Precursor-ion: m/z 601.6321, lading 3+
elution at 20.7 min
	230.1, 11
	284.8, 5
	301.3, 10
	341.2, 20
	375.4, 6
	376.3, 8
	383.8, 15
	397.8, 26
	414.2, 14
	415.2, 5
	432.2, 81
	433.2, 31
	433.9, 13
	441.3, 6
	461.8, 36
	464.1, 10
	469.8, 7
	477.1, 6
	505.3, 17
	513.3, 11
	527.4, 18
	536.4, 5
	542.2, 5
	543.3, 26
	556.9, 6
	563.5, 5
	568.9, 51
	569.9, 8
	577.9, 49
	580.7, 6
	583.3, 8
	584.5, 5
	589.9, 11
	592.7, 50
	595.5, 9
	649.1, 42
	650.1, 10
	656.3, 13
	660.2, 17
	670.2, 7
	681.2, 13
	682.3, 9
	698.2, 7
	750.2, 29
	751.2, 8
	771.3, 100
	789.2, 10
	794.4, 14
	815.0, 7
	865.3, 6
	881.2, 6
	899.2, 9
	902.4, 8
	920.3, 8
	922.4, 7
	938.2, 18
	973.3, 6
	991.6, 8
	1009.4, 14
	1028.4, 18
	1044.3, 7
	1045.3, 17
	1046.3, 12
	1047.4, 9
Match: (tmt)-HSNLIAGMTGQC(cam)ER 0.99
PTMs: a TMT 6/10/11-plex tag on the N-terminus and carbamidomethylation on C12; Calculated mass: 1801.8766 Da; Precursor mass error: -1.2 ppm; Share of listed intensity explained: 50%; Organism: Homo sapiens; Measured neutral mass: 1801.874 Da; Termini: one end was not made by the enzyme
Annotation: 284.8 is b3^2 | 341.2 is b4^2 | 397.8 is b5^2 | 432.2 is y7-H2O^2 | 441.3 is y7^2 | 461.8 is b7^2 | 464.1 is y3 | 469.8 is y8^2 | 505.3 is y9^2 | 527.4 is b8^2 | 568.9 is b9-H2O^2 | 577.9 is b9^2 | 595.5 is precursor-H2O^3 | 649.1 is y5 | 650.1 is y5 iso1 | 670.2 is b11^2 | 681.2 is b4 | 750.2 is y6 | 751.2 is y6 iso1 | 794.4 is b5 | 815.0 is b13^2 | 865.3 is b6 | 881.2 is y7 | 920.3 is y8-H2O | 922.4 is b7 | 938.2 is y8 | 1009.4 is y9

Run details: organism=Homo sapiens. Peptides were produced with trypsin as the protease. The peptide ions were fragmented by CID. MS2 resolution: low (0.5 m/z tolerance).